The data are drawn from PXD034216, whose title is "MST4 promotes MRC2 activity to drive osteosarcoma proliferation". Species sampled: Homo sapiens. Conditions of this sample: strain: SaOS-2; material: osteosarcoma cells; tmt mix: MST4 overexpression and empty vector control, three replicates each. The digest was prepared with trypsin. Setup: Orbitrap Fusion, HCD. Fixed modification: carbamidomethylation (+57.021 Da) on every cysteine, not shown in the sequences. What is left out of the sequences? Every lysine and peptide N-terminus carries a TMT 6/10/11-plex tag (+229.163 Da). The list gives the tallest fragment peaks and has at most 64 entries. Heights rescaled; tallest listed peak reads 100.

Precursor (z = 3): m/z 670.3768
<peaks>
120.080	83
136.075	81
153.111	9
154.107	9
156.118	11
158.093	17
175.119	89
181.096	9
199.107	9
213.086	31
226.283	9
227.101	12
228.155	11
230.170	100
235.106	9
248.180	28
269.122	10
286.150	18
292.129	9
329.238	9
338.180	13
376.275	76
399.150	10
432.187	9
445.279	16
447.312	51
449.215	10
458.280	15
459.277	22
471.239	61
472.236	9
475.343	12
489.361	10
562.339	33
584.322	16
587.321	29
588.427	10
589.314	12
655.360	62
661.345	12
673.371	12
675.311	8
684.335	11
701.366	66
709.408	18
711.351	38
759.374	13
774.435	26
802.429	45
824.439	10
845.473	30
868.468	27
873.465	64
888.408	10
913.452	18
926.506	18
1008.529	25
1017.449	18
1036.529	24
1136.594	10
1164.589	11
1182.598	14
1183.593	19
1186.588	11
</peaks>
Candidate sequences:
#1 KSNEMEEDLVK - 90%
Mods: only the fixed ones
Molecular formula: C78[13C]12H152N17[15N]3O28S
Calculated mass: 2008.1119 Da
Precursor mass error: -1.7 ppm
Cleavages seen: 5 of 10
Protein match: Kinesin-like protein KIF20B (KIF20B, Q96Q89)
Location: 1657-1667
Annotated peaks:
m/z 230.17: intact tag
m/z 376.28: y1
m/z 459.28: b4++
m/z 475.34: y2
m/z 588.43: y3
m/z 589.31: b6++
m/z 711.35: b8++
m/z 759.37: b9-NH3++